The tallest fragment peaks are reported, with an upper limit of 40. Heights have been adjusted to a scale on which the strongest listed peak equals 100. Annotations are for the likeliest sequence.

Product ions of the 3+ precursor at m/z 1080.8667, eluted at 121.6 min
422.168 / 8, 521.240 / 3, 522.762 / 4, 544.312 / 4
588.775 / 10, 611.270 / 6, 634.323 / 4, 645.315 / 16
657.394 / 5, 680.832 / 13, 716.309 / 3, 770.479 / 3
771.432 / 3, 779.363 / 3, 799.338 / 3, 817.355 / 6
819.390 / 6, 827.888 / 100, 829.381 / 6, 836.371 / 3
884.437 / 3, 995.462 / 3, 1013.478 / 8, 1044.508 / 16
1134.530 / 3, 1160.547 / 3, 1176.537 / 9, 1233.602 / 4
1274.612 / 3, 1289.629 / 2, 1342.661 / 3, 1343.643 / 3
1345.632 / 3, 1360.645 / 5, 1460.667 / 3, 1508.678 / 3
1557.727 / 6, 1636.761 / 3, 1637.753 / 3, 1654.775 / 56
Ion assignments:
- 422.168: y3
- 521.240: y4
- 522.762: y9^2
- 544.312: PVYLA internal
- 611.270: PPDATE internal
- 634.323: y5
- 657.394: PVYLAL internal
- 716.309: b7
- 779.363: y14^2
- 799.338: b8-18
- 817.355: b8
- 819.390: y7
- 827.888: y15^2
- 884.437: y16^2
- 995.462: b10-18
- 1013.478: b10
- 1044.508: y9
- 1176.537: b11
- 1274.612: y11
- 1289.629: b12
- 1342.661: b13-18
- 1345.632: y12
- 1360.645: b13
- 1460.667: y13
- 1557.727: y14
- 1636.761: y15-18
- 1637.753: y15-17
- 1654.775: y15
Proposed peptides:
* TVEEGAETPVYLALLPPDATEPQGQLVC[Carbamidomethyl]DK	99%
Modifications: carbamidomethylation on C28; Elemental formula: C142H226N34O50S; Calculated mass: 3239.5908 Da; Precursor mass error: -3.9 ppm; Matched intensity: 80%; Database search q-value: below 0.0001; Precursor neutral mass: 3239.578 Da; Order taken from the database: T1-E7, P9-V10, T20-E21, P22-Q23, G24-Q25, C28-K30

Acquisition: Species of origin: Cricetulus griseus. Conditions of this sample: strain: CHO-K1 (monoclonal antibody producing); material: cells; medium: SFM-II; treatment: temperature shift to 31 °C. Protein digestion was performed with trypsin. Run on Orbitrap Eclipse, fragmented with HCD.